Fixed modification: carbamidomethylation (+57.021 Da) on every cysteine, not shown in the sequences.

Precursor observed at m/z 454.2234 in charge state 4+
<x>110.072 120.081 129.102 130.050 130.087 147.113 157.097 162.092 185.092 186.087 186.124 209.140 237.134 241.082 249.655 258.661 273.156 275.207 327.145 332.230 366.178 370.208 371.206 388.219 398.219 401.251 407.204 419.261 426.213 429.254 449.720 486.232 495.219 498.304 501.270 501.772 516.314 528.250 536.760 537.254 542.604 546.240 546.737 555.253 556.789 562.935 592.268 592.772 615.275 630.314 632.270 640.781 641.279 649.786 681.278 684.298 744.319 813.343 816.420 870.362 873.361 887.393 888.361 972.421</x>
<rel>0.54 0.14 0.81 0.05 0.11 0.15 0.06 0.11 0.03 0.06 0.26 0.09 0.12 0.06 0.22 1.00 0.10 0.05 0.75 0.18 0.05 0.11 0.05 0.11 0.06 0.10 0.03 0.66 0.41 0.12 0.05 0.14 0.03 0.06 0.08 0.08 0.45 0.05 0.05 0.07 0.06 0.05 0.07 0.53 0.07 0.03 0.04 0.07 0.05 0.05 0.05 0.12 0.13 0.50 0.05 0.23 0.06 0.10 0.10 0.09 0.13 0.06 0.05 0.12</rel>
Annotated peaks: y1 = 147.113, y2 = 275.207, y3 = 332.230, y4 = 419.261, y5 = 516.314, y5(2+) = 258.661, y8 = 816.420, y10(2+) = 501.270, y12(2+) = 630.314, b2 = 327.145, b3 = 426.213, b4 = 555.253, b5 = 684.298, b6 = 813.343, b7 = 870.362, b10(2+) = 592.268, b11(2+) = 649.786, y1-18 = 129.102, y1-17 = 130.087, y4-18 = 401.251, y5-18 = 498.304, y5-18(2+) = 249.655, y11-18(2+) = 556.789, b11-18(2+) = 640.781, b11-17(2+) = 641.279, a1 = 162.092, a3 = 398.219, parent-18(4+) = 449.720, internal PS-28 = 157.097, internal PS = 185.092, internal GQ = 186.087, internal GK = 186.124, internal HV-28 = 209.140, internal HV = 237.134, internal SGK = 273.156, internal HVE = 366.178, internal PSGK = 370.208, internal GKGQ = 371.206, internal HVEE = 495.219, imm H = 110.072, imm F = 120.081, y10(2+) M+1 = 501.772
Sequence: [+42.0106]-FHVEEEGKGQDPSGKK
Certainty: secure, 99%
Next best: none close
Modified residues: acetylation on the N-terminus | Formula: C78H120N22O28 | Calculated monoisotopic mass: 1812.8642 Da | Cleavages seen: 13 of 15 | Protein: Phosphoglycerate kinase 2 (PGK2, P07205) | Species: Homo sapiens | Precursor neutral mass: 1812.864 Da | Order taken from the database: F1-H2, G9-Q10

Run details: The biological source of the sample is Homo sapiens. Digest: trypsin. Fragmentation was done with HCD.